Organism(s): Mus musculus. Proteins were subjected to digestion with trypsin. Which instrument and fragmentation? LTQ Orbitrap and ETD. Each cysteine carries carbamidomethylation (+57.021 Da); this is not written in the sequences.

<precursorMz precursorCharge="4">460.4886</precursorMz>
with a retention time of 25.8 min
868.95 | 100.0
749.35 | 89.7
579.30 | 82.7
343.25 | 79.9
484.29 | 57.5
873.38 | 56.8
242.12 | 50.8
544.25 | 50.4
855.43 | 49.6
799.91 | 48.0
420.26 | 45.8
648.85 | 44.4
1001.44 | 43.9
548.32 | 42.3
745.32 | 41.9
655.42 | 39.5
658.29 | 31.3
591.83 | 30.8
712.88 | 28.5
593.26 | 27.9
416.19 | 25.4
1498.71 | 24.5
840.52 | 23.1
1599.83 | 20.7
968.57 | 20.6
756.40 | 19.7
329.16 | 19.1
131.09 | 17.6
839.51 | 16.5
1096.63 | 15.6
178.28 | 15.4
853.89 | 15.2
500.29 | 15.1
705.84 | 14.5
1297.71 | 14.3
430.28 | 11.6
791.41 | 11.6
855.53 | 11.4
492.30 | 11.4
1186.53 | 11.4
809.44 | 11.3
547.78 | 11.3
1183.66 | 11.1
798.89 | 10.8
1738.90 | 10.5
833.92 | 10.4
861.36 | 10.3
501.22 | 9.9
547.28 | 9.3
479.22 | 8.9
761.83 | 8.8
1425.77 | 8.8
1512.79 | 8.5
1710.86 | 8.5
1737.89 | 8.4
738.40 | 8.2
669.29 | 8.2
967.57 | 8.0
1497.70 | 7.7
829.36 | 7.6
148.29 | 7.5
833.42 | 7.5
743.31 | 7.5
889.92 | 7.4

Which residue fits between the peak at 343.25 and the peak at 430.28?
The interval measures 87.03 and matches serine (S), residue mass 87.03.

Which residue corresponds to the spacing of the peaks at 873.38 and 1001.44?
It works out to 128.06, which fits glutamine (Q) (residue mass 128.06).

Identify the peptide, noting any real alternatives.
SHSSQNSQQSPKPSVIK 0.99

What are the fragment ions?
749.35: c14++
579.30: z16+++
343.25: z3
484.29: z9++
873.38: c8
242.12: c2
544.25: c5
855.43: c16++
799.91: z15++
420.26: z8++
648.85: z12++
1001.44: c9
548.32: z10++
745.32: c7
655.42: z6
658.29: c6
591.83: z11++
712.88: z13++
593.26: c11++
416.19: c4
840.52: z8+H
1599.83: z15+H
968.57: z9+H
756.40: z14++
329.16: c3
131.09: z1
839.51: z8
1096.63: z10+H
705.84: c13++
1297.71: z12+H
430.28: z4
855.53: y8
1183.66: z11+H
798.89: c15++
501.22: c9++
1425.77: z13+H
1512.79: z14+H
967.57: z9
1497.70: c14